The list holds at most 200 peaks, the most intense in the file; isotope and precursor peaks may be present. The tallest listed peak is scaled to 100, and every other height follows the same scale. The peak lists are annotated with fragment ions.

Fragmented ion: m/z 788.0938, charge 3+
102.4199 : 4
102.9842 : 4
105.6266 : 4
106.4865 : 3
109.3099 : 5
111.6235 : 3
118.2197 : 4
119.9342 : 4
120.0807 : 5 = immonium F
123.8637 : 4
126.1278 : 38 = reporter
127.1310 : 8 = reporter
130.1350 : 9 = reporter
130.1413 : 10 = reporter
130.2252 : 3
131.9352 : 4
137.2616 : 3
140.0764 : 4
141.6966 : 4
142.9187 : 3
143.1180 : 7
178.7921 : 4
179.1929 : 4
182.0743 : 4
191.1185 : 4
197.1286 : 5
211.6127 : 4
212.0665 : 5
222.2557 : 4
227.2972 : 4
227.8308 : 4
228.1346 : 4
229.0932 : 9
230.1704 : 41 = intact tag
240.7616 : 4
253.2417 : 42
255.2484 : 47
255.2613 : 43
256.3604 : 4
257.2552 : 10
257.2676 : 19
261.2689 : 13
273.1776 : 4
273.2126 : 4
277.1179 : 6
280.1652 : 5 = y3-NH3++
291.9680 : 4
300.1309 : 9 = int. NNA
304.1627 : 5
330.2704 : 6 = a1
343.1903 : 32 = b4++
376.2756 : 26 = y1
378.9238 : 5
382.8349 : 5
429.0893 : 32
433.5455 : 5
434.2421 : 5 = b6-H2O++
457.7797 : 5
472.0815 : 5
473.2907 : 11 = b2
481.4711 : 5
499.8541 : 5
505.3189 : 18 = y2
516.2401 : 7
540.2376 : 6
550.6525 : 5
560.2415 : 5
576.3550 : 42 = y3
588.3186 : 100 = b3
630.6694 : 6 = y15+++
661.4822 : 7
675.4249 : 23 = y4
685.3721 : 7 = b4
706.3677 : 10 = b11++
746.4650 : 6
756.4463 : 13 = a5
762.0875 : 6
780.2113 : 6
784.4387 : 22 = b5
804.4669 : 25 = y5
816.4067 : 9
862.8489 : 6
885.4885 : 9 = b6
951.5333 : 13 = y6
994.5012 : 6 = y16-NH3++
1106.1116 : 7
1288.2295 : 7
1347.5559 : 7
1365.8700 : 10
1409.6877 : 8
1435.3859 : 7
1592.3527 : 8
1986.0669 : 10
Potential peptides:
1. K[TMT6plex]DDPVTNLNNAFEVAEK[TMT6plex], probability 0.99
Calculated monoisotopic mass: 2361.2582 Da
Backbone bonds with an ion: 11 of 16
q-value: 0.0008
From protein: Actinin alpha 4 (A0A3Q2DD20)
Location: 204-220

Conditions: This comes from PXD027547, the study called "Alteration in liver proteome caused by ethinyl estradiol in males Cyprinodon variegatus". organism=Cyprinodon variegatus. Conditions of this sample: run type: fraction series; material: liver; sex: male; TMT mix: 5 ethinyl estradiol 100 ng/L pools and 5 solvent control (DMSO) pools; time: 7 days exposure. The peptides come from proteins digested with trypsin. Source instrument: LTQ Orbitrap Elite.